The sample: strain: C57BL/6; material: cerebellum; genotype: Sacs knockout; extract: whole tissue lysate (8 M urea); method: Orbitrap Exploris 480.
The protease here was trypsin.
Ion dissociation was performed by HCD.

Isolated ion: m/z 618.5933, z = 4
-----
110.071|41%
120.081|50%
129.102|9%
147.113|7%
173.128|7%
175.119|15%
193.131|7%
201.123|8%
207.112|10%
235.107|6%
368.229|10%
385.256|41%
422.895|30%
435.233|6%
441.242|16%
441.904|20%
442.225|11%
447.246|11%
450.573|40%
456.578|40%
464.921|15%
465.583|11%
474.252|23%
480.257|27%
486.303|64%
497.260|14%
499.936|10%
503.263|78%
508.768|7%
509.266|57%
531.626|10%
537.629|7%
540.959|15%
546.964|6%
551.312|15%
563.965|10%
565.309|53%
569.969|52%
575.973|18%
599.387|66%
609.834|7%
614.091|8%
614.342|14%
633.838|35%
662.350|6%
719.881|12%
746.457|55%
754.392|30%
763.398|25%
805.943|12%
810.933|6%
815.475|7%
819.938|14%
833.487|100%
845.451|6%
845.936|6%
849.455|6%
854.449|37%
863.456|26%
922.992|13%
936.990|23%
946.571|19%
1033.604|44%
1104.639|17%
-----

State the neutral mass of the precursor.
The calculation (m/z − 1.00728) × 4 returns 2470.344 Da.

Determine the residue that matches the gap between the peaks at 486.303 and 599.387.
Gap: 113.084 | Match: leucine or isoleucine (L/I) | Residue mass: 113.084

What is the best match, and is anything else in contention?
RLGAAERDFIHTASLSFLTPLR
Chance of being right: 0.99

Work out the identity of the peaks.
110.071 imm H, 120.081 imm F, 173.128 internal-SL-28, 175.119 y1, 193.131 y3(2+), 201.123 internal-SL, 207.112 internal-SF-28, 235.107 internal-SF, 368.229 y3-17, 385.256 y3, 422.895 b11(3+), 435.233 b8(2+), 456.578 b12(3+), 480.257 b13(3+), 486.303 y4, 508.768 b9(2+), 509.266 b14(3+), 546.964 b15(3+), 565.309 b10(2+), 575.973 b16(3+), 599.387 y5, 614.091 prec-18(4+), 614.342 prec-17(4+), 633.838 b11(2+), 719.881 b13(2+), 746.457 y6, 754.392 b14-18(2+), 763.398 b14(2+), 810.933 b15-18(2+), 815.475 y7-18, 819.938 b15(2+), 833.487 y7, 854.449 b16-18(2+), 863.456 b16(2+), 936.990 b17(2+), 946.571 y8, 1033.604 y9, 1104.639 y10

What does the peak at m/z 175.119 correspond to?
The ion observed at m/z 175.119 is y1. It represents the last residue (R), charge 1+.